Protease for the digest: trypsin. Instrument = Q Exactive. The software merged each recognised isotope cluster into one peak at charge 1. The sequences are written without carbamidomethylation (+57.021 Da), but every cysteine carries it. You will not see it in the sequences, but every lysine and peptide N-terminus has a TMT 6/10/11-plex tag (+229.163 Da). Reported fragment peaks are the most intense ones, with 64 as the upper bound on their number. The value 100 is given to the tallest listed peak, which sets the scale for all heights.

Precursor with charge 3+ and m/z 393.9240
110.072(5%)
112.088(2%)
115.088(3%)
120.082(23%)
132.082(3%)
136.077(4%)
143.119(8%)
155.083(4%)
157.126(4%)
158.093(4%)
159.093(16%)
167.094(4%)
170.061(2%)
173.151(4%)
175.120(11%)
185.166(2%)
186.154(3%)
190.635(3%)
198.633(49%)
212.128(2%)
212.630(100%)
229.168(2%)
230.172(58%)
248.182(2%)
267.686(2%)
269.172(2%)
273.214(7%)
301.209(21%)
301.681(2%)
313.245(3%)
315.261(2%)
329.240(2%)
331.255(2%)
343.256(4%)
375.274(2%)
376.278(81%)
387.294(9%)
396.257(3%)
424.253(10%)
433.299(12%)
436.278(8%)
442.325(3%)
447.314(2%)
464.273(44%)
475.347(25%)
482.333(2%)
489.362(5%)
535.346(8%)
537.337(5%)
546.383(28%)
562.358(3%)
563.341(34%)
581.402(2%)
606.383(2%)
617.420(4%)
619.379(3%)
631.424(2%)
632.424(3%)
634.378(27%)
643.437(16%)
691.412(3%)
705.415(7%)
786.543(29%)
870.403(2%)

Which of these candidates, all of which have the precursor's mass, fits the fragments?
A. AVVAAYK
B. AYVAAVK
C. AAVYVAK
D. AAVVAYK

Answer: B
Ion matches (b and y): 2 for A, 9 for B, 5 for C and 2 for D.

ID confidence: 0.90
Marked peaks:
136.077	imm(Y)
230.172	cleaved tag
273.214	a1
301.209	b1
376.278	y1
436.278	a2
464.273	b2
475.347	y2
535.346	a3
546.383	y3
563.341	b3
606.383	a4
617.420	y4
634.378	b4
705.415	b5